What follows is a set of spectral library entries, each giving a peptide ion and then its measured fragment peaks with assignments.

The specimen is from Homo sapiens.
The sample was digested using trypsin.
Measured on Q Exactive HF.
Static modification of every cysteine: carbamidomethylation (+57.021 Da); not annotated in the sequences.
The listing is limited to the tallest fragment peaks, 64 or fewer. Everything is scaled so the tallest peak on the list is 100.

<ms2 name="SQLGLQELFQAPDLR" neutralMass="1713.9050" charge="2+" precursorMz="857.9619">
<mzs>175.119 181.060 216.098 282.108 288.202 300.118 386.203 413.202 459.259 500.282 571.319 609.323 699.378 846.446 959.530 1088.572 1199.602 1216.631 1329.716 1386.736 1499.821</mzs>
<intensities>15 3 73 7 100 26 8 52 3 38 34 30 23 68 49 58 8 57 8 50 13</intensities>
<label>"y1" "" "b2" "" "y2" "" "b4" "" "" "y4" "y5" "" "y6" "y7" "y8" "y9" "y10-NH3" "y10" "y11" "y12" "y13"</label>
</ms2>
Posterior probability: 99%

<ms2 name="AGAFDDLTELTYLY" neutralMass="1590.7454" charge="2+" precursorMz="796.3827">
<mzs>133.086 136.076 155.082 165.055 177.112 182.081 197.129 200.103 237.124 249.160 265.118 277.155 295.165 462.199 559.215 577.226 645.287 672.299 690.310 773.347 791.357 902.389 920.401 995.480 1098.511 1116.523</mzs>
<intensities>24 100 4 12 4 22 4 4 6 13 6 3 19 3 3 3 1 1 7 10 3 10 10 1 3 16</intensities>
<label>"" "imm(Y)" "" "" "" "y1" "" "b3" "int. TY-CO" "" "int. TY" "y2-H2O" "y2" "b5" "b6-H2O" "b6" "" "b7-H2O" "b7" "b8-H2O" "b8" "b9-H2O" "b9" "" "" "b11-H2O"</label>
</ms2>
Posterior probability: 99%

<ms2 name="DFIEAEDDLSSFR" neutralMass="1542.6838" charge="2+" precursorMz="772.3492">
<mzs>136.076 157.134 175.087 175.119 185.165 191.118 215.139 219.113 235.108 243.134 263.103 297.123 332.160 376.187 496.252 609.336 724.363 839.390 968.433 1039.471 1150.502 1168.513 1281.595</mzs>
<intensities>15 6 6 20 7 17 10 11 97 18 75 6 3 7 12 34 27 33 47 100 23 89 11</intensities>
<label>"" "" "" "y1" "" "" "int. IE-CO" "" "a2" "int. IE" "b2" "" "" "b3" "y4" "y5" "y6" "y7" "y8" "y9" "y10-H2O" "y10" "y11"</label>
</ms2>
Posterior probability: 99%